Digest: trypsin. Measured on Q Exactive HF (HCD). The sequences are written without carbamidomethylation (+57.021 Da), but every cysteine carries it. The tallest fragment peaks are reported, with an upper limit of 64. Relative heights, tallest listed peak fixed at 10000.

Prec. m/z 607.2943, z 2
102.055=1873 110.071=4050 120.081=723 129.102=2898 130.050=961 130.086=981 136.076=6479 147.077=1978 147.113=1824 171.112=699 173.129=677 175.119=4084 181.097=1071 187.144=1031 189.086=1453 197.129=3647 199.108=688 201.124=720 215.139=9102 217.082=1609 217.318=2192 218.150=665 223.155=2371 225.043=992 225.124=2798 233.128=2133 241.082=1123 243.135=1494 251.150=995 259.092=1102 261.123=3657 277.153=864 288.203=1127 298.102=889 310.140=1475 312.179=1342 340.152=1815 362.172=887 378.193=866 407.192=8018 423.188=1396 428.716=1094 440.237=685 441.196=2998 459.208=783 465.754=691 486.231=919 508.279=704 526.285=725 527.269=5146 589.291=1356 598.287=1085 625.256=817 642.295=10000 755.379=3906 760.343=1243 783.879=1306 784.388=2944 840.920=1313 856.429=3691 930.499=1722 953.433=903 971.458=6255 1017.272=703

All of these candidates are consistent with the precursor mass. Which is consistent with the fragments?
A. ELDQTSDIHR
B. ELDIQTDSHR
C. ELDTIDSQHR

C
Ion matches (b and y): 7 for A, 7 for B and 13 for C.

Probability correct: 0.99
Explained peaks: 102.055 a1, 110.071 immonium H, 175.119 y1, 189.086 internal DT-CO, 215.139 a2, 217.082 internal DT, 225.124 b2-H2O, 243.135 b2, 312.179 y2, 340.152 b3-H2O, 378.193 y6++, 428.716 y7++, 440.237 y3, 441.196 b4-H2O, 459.208 b4, 486.231 y8++, 527.269 y4, 598.287 parent-H2O++, 642.295 y5, 755.379 y6, 856.429 y7, 971.458 y8